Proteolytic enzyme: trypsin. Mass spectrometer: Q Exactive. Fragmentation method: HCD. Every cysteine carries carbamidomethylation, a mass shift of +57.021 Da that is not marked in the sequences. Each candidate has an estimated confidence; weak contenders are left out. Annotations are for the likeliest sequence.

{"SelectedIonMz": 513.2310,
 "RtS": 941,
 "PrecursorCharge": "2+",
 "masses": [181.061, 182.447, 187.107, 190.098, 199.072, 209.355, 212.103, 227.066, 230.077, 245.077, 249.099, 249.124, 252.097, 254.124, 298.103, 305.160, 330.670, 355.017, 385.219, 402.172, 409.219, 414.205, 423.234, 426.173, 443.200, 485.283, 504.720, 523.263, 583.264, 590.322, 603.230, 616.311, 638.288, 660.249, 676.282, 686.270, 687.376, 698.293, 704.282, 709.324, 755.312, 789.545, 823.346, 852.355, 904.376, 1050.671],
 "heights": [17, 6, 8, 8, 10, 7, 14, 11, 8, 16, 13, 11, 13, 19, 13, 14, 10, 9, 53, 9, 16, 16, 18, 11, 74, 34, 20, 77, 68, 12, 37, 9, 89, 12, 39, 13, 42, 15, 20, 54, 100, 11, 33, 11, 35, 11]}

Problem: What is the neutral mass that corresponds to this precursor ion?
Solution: Evaluating 2 × (m/z − 1.00728) gives 1024.447 Da.

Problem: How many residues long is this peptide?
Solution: It has 8 residues.

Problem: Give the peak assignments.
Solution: [(254.124, "b2-NH3"), (305.160, "y2-NH3"), (423.234, "y3"), (426.173, "b7^2"), (443.200, "b4"), (504.720, "precursor-NH3^2"), (583.264, "y4"), (603.230, "b5"), (676.282, "a6"), (686.270, "b6-H2O"), (698.293, "y5"), (704.282, "b6"), (755.312, "y6")]

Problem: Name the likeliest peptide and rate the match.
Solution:
  NRGDCTFR	confident, 99%